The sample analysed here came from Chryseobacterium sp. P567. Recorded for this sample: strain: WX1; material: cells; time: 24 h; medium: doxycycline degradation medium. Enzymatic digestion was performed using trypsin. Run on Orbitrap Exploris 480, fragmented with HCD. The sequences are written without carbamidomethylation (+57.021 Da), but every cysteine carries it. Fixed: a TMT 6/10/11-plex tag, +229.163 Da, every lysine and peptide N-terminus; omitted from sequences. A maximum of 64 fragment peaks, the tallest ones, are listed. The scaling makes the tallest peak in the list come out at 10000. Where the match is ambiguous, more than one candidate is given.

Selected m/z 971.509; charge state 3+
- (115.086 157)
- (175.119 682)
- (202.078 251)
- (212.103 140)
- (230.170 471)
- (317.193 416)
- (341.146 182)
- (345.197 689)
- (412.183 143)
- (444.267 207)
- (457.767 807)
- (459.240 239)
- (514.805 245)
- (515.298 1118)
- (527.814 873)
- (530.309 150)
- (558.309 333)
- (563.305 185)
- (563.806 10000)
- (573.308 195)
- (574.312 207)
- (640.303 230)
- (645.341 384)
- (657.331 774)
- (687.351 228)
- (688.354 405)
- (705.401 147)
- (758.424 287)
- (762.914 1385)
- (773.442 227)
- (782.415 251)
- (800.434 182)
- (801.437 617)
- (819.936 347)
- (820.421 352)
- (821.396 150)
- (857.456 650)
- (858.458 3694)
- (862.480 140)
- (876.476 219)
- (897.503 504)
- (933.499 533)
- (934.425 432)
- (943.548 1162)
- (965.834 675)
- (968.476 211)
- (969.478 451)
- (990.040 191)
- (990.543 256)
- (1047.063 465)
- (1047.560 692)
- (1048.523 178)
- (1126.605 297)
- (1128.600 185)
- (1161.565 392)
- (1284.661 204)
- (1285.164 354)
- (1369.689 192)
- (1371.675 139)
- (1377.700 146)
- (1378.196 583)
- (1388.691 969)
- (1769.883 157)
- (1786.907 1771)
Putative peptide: DNVSIRPN[Deamidated]GILDNLNLNYPNEAAR
Confidence: 0.99
Not ruled out: none
Modifications: deamidation on N8; Molecular formula: C122[13C]4H203N36[15N]O42; Calculated mass: 2911.4991 Da; Matched intensity: 66%; Bond coverage: 17 of 23; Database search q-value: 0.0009
Assignments: 175.12 y1, 212.10 PN internal, 230.17 intact tag, 317.19 y3, 341.15 PNE internal, 345.20 b1, 412.18 PNEA internal, 457.77 b6^2, 459.24 b2, 530.31 a3, 558.31 b3, 563.81 b8^2, 640.30 y6-17, 645.34 b4, 657.33 y6, 705.40 b11^2, 758.42 b5, 762.91 b12^2, 819.94 b13^2, 876.48 b14^2, 897.50 b6-17, 933.50 b15^2, 965.83 precursor-17^3, 990.04 b16^2, 990.54 b16^2 M+1, 1047.06 b17^2, 1047.56 b17^2 M+1, 1126.61 b8, 1128.60 b18^2, 1161.57 y10, 1284.66 y23^2, 1285.16 y23^2 M+1, 1369.69 b23^2, 1371.68 y12-17, 1388.69 y12, 1769.88 y16-17, 1786.91 y16